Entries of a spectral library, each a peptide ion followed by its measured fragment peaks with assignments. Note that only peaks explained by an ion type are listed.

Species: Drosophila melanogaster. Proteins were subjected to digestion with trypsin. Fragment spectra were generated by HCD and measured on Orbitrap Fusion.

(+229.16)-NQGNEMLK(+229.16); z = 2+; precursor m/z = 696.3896
230.170 100 cleaved tag
244.093 3 internal NE
283.104 2 internal GNE-H2O
301.114 2 internal GNE
316.218 14 a1
344.213 41 b1
359.249 1 y1-NH3
376.276 61 y1
444.277 14 a2
472.272 24 b2
489.360 27 y2
501.299 2 a3
529.293 11 b3
615.342 6 a4
620.401 26 y3
626.310 2 b4-NH3
643.336 20 b4
687.384 6 precursor-H2O 2+
687.877 39 precursor-NH3 2+
731.433 4 y4-H2O
744.384 18 a5
749.443 12 y4
755.352 5 b5-NH3
772.379 47 b5
846.459 2 y5-NH3
863.486 9 y5
875.424 9 a6
886.393 6 b6-NH3
903.420 38 b6
920.508 26 y6
988.508 6 a7
999.476 3 b7-NH3
1016.504 20 b7
1030.557 2 y7-H2O
1031.541 7 y7-NH3
1048.566 11 y7
Est. probability: 0.99

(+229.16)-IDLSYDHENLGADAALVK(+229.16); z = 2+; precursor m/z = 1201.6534
230.170 83 cleaved tag
253.093 3 internal DH
258.109 2 internal ADA
267.109 4 internal HE
315.259 19 a1
343.254 20 b1
363.141 2 internal HEN-H2O
376.276 80 y1
381.152 3 internal HEN
382.136 3 internal DHE
458.281 100 b2
475.344 42 y2
494.236 2 internal HENL
496.179 2 internal DHEN
543.371 7 a3
571.366 28 b3
588.429 28 y3
630.403 7 a4
640.387 7 b4-H2O
658.398 33 b4
658.820 12 b9 2+
659.466 18 y4
715.363 5 b10 2+
715.864 6 b10 2+ iso1
730.503 49 y5
743.873 5 b11 2+
744.374 6 b11 2+ iso1
779.393 3 b12 2+
779.893 3 b12 2+ iso1
793.467 9 a5
803.451 5 b5-H2O
821.462 11 b5
828.398 4 b13-NH3 2+
836.906 10 b13 2+
837.407 15 b13 2+ iso1
845.531 12 y6
872.425 5 b14 2+
872.925 9 b14 2+ iso1
907.943 4 b15 2+
908.444 7 b15 2+ iso1
916.568 7 y7
918.479 3 b6-H2O
936.489 88 b6
973.589 24 y8
1045.552 7 a7
1073.548 17 b7
1086.673 10 y9
1183.693 2 y10-NH3
1192.648 2 precursor-H2O 2+
1193.149 7 precursor-NH3 2+
1288.640 2 a9
1289.642 2 a9 iso1
1316.634 12 b9
1329.759 6 y11
1401.725 3 a10
1402.727 3 a10 iso1
1429.719 5 b10
1430.721 5 b10 iso1
1466.818 8 y12
1467.821 9 y12 iso1
1486.740 3 b11
1487.743 3 b11 iso1
1557.779 2 b12
1558.783 2 b12 iso1
1672.804 6 b13
1673.807 9 b13 iso1
Est. probability: 0.99

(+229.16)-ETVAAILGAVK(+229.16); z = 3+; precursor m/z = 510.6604
143.118 2 internal VA-CO
171.113 4 internal VA
230.170 9 cleaved tag
242.150 2 internal VAA
359.213 3 b1
376.275 39 y1
460.260 5 b2
475.344 26 y2
531.334 2 a3
546.381 15 y3
559.329 14 b3
602.371 2 a4
603.403 62 y4
630.366 47 b4
673.408 5 a5
701.403 100 b5
716.487 12 y5
786.492 4 a6
814.487 37 b6
927.572 1 b7
984.593 1 b8
Est. probability: 0.99

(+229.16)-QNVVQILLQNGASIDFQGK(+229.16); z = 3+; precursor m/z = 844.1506
120.081 23 Imm-F
216.098 6 internal GAS
230.170 67 cleaved tag
243.109 7 internal NGA
358.228 7 b1
376.275 100 y1
433.297 37 y2
472.271 12 b2
543.344 7 a3
544.329 5 y3-NH3
561.355 23 y3
571.340 37 b3
670.408 35 b4
708.423 30 y4
798.467 82 b5
823.451 37 y5
911.551 48 b6
936.534 13 y6
980.560 10 y16 2+
1023.567 17 y7
1024.634 28 b7
1094.603 5 y8
1137.718 12 b8
1151.627 8 y9
1152.629 8 y9 iso1
Est. probability: 0.99